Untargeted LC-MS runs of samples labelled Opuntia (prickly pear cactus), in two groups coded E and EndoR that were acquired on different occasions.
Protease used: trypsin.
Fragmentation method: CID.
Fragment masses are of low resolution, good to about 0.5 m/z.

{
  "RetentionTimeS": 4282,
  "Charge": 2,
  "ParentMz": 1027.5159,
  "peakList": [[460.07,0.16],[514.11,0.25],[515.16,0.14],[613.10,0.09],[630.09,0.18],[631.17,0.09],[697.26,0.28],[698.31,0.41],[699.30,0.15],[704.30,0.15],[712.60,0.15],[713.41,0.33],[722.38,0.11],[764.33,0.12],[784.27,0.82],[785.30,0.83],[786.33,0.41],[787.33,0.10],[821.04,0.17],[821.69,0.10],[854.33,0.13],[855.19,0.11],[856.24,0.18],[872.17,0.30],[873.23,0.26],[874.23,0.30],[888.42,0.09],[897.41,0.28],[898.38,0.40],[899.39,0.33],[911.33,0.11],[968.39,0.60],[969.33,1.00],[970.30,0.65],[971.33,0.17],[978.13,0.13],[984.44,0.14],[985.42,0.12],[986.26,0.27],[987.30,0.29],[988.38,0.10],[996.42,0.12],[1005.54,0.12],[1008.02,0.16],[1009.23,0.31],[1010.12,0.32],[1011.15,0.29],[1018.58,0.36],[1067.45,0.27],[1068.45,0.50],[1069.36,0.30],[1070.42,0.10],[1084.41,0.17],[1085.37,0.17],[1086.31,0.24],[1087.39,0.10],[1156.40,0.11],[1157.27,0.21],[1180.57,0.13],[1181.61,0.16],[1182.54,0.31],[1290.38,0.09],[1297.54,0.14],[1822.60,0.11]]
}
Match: [Gln->pyro-Glu]-QM[Oxidation]GLSDKDIVALSGGHTLGR
How sure: very strong
Formula: C86H144N26O30S
Monoisotopic mass: 2053.0262 Da
Mass error: -4.4 ppm
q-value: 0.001
Measured neutral mass: 2053.017 Da
Peak annotations:
mz,ion
697.26,y7
784.27,y8
897.41,y9
968.39,y10
1067.45,y11
1180.57,y12
898.38,y18^2
631.17,b6
874.23,b8
987.30,b9
1086.31,b10
613.10,b6-H2O
856.24,b8-H2O
969.33,b9-H2O
1068.45,b10-H2O
1018.58,precursor-H2O^2
970.30,b9-H2O M+1
988.38,b9 M+1
1087.39,b10 M+1